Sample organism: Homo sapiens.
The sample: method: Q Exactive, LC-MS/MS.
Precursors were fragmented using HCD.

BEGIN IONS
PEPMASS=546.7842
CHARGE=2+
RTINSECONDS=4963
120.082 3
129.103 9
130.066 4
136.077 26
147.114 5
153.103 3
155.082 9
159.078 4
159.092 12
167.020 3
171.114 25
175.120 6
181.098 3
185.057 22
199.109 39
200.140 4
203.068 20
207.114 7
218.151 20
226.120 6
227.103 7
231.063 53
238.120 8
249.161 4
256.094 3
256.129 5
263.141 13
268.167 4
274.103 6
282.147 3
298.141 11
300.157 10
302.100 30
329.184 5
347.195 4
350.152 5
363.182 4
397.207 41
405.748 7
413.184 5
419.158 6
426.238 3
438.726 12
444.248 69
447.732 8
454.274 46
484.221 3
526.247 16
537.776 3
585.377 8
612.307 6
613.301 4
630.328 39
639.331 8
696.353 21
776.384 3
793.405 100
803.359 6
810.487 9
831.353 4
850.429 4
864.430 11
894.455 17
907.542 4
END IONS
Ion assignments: {"Imm-Y": 136.077, "a2": 171.114, "y1": 175.120, "b2-H2O": 181.098, "b2": 199.109, "int. TPG-H2O": 238.120, "int. TPG": 256.129, "int. PGI": 268.167, "b3-H2O": 282.147, "b3": 300.157, "y3": 363.182, "b4": 397.207, "y8-H2O++": 438.726, "y8++": 447.732, "y4": 526.247, "p-H2O++": 537.776, "y5": 639.331, "y6": 696.353, "y7-NH3": 776.384, "y7": 793.405, "y8": 894.455}
Peptide candidates:
* TPTPGIYMGR (confident, 99%)
PTMs: none | Formula: C48H77N13O14S | Theoretical neutral mass: 1091.5434 Da | Precursor error: +9.6 ppm | Observed mass: 1091.554 Da